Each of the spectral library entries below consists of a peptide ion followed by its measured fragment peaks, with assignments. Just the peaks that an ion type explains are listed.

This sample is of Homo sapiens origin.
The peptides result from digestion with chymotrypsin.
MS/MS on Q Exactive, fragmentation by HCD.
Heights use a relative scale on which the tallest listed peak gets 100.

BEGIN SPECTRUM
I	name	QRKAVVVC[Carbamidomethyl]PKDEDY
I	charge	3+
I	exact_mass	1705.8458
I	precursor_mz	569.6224
m/z;Intensität %;Zuordnung
133.04;10;imm(C(cam))
136.08;67;imm(Y)
171.15;19;int. VV-CO
182.08;75;y1
199.14;10;int. VV
226.15;34;int. PK
260.11;11;int. VC[Carbamidomethyl]
292.19;11;b5^2
297.11;17;y2
332.72;16;b6-H2O^2
333.21;20;b6-NH3^2
341.18;10;int. PKD
341.72;22;b6^2
391.26;10;b7^2
470.23;11;int. PKDE
484.30;10;b4
555.38;12;a5
583.37;43;b5
585.25;37;int. PKDED
654.44;13;a6
669.27;16;y5
682.44;40;b6
705.88;10;b12^2
706.38;12;b12^2 13C
748.31;11;y6-H2O
753.51;9;a7
754.88;20;b13-NH3^2
763.39;25;b13^2
763.89;35;b13^2 13C
766.32;100;y6
781.50;24;b7
926.36;42;y7
941.53;9;b8
1025.42;16;y8
END SPECTRUM
Posterior probability: 99%